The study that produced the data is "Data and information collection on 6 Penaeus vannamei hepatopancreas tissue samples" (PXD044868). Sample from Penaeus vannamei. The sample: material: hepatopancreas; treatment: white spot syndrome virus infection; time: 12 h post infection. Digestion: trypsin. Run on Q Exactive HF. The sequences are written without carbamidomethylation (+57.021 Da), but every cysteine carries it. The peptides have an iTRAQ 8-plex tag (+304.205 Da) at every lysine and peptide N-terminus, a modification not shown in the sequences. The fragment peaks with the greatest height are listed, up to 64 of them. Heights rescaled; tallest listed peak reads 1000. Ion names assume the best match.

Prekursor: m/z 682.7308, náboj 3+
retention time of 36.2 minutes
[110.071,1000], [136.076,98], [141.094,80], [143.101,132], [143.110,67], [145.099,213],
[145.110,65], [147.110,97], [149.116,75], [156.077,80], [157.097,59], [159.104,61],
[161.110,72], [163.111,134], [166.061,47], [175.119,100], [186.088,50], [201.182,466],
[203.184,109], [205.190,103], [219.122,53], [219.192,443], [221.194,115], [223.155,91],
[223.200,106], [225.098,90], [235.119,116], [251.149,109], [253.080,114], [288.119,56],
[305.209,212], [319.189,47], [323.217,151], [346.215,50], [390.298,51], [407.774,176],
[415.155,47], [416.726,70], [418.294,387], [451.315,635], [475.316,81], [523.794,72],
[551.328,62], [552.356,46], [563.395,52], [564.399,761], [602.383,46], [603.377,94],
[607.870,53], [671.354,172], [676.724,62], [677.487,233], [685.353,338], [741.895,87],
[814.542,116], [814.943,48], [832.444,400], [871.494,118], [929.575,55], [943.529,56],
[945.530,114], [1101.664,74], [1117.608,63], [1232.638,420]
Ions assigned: Imm-H = 110.071, internal GQ = 186.088, internal HI-CO = 223.155, internal HI = 251.149, internal TAD = 288.119, cleaved tag = 305.209, a1 = 390.298, y4++ = 407.774, internal GQND = 415.155, b1 = 418.294, y1 = 451.315, b2 = 475.316, y7++ = 551.328, y2 = 564.399, b3 = 603.377, y8++ = 607.870, prec-H2O+++ = 676.724, y3 = 677.487, b10++ = 685.353, b11++ = 741.895, y4 = 814.542, y12++ = 814.943, b5 = 832.444, y5 = 929.575, b6 = 945.530, y7 = 1101.664, b8 = 1117.608, b9 = 1232.638
Best candidate: LGQNDITADHIIK
Confidence in the match: 99%
Other candidates: none
Formula: C76[13C]14H152N24[15N]2O27; Calculated monoisotopic mass: 2045.1731 Da; Precursor error: -1.2 ppm; Backbone bonds with an ion: 10 of 12; Source protein: Beta-1,3-glucan binding protein (C7M84_011250, A0A423T1V1); Location: 859-871; Taxon: Penaeus vannamei; Specificity: one end was not made by the enzyme; Residues the ladder does not order: N4-D5, T7-A8